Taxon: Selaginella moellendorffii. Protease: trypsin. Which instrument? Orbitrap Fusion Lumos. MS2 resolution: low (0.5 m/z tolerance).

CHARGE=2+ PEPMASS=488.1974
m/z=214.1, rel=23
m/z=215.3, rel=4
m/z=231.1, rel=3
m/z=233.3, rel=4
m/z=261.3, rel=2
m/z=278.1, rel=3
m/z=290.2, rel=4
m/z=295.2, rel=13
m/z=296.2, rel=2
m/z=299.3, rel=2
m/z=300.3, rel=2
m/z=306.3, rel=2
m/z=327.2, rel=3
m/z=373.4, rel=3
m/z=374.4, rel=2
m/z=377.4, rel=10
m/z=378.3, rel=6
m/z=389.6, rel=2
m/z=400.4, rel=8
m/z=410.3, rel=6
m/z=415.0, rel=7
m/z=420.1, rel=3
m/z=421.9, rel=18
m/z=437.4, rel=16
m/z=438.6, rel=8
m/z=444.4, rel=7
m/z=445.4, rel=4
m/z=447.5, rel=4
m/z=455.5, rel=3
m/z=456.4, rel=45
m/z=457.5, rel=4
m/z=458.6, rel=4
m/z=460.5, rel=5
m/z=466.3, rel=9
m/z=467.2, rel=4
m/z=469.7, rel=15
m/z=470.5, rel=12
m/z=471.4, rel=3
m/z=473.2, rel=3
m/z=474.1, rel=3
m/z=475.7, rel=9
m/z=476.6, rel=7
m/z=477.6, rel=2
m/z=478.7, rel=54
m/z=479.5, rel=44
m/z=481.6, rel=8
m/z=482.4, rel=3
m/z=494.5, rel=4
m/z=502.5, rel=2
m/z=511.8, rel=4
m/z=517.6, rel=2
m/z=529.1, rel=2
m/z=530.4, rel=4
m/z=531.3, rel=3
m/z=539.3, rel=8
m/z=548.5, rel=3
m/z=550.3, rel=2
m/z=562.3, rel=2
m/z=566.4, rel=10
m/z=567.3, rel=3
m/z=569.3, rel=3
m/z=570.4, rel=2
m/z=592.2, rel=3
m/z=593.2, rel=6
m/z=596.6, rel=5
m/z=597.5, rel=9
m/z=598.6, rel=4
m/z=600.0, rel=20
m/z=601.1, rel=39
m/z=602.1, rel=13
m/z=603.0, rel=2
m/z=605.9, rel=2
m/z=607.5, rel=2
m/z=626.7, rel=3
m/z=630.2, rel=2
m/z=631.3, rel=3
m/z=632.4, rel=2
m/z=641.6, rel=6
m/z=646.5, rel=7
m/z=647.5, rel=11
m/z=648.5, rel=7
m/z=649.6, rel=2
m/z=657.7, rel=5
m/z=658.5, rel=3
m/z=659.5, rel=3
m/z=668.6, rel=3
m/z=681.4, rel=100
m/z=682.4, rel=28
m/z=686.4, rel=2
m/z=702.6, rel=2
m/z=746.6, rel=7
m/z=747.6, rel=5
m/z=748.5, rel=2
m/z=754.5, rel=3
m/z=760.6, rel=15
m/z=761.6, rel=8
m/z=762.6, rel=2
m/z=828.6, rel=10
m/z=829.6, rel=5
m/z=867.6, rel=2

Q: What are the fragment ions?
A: y5 (681.4), y5 iso1 (682.4), b6²⁺ (421.9), y3 (437.4), b2 (295.2), y6 (828.6), y4 (566.4), b4 (539.3), b3 (410.3), y6 iso1 (829.6), y2 (290.2), y4 iso1 (567.3), b5 (686.4)

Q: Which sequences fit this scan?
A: FM(ox)DEFRD (prob. 99%)

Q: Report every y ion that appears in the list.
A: y2, y3, y4, y5 and y6.